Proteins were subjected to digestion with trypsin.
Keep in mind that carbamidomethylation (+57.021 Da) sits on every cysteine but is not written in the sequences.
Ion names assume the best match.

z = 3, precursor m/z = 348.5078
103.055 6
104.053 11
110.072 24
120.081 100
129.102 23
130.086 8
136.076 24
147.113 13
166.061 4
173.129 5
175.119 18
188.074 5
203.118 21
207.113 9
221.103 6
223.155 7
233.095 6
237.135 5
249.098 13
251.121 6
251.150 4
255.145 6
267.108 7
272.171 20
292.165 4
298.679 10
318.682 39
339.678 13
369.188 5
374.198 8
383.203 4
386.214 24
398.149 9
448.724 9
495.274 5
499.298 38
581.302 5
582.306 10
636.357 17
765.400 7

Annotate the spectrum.
y1 +R (175.12), y2 +P (272.17), y3 +N (386.21), y4 +L (499.30), y5 +H (636.36), y5^2 (318.68), y6 +E (765.40), y6^2 (383.20), y7^2 +M (448.72), y2-NH3 (255.15), y3-NH3 (369.19), y6-H2O^2 (374.20), a2 (251.12), int HL-CO (223.16), int EH-H2O (249.10), int HL (251.15), int EH (267.11), int MEH (398.15), imm(M) (104.05), imm(H) (110.07), imm(F) (120.08)

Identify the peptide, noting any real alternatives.
1) FMEHLNPR (near certain)